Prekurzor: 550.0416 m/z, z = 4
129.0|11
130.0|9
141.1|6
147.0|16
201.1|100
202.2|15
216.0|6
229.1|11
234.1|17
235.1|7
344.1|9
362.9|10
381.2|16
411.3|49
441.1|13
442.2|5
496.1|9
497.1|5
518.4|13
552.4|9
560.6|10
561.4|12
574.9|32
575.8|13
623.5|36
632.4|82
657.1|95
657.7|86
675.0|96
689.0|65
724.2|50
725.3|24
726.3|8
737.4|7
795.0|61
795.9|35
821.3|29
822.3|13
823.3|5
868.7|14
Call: DLPRIEGRPGATLPPMDFSK, high, 99%
Precursor error: +0.5 ppm
Intensity explained: 55%
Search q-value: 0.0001
Source protein: Pyruvate carboxylase (pc.L, A0A974D4L2)
Residues: 970-989
Taxon: Xenopus laevis
Observed mass: 2196.137 Da
Annotation: {"y1-18": 129.0, "y1": 147.0, "a2": 201.1, "y2-18": 216.0, "b2": 229.1, "y2": 234.1, "b6^2+ or y6^2+": 362.9, "y3": 381.2, "y7^2+": 411.3, "y4": 496.1, "b12-18^2+": 623.5, "b12^2+": 632.4, "y18^3+": 657.1, "b13^2+": 689.0, "y6 or b6": 724.2, "y7": 821.3, "y7 M+1": 822.3}

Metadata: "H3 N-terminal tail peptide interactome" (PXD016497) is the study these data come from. Derived from Xenopus laevis. Streptavidin beads carrying biotinylated H3.3 tail peptides incubated with interphase or mitotic egg extracts, washed, on-bead trypsin/LysC digestion, C18 StageTip desalting; RSLCnano nanoLC coupled to an Orbitrap Fusion Tribrid; Sequest HF search (Proteome Discoverer). Conditions of this sample: material: egg extract; extract: biotinylated H3.3 N-terminal tail peptide pull-down, streptavidin beads. Peptides were produced with trypsin as the protease. The fragments were produced by HCD. Fragments were measured at unit resolution, so match them within 0.5 m/z.